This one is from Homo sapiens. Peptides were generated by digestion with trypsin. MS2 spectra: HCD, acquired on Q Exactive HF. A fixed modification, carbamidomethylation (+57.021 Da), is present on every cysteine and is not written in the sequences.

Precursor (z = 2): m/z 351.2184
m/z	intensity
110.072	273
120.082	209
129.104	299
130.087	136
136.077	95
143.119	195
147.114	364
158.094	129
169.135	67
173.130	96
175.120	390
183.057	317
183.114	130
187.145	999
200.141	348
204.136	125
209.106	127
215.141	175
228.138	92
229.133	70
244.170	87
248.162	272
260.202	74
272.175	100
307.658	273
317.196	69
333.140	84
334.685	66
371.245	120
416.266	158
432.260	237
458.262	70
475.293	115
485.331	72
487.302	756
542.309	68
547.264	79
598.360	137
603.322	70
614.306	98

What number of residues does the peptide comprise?
7 residues long.

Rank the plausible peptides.
TLAVAAR
Assignment confidence: 0.98

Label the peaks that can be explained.
187.15  a2
487.30  y5
175.12  y1
215.14  b2
416.27  y4
158.09  y1-NH3
229.13  y2-NH3
317.20  y3

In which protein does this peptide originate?
Myosin-14 (MYH14, Q7Z406), residues 1630 to 1636.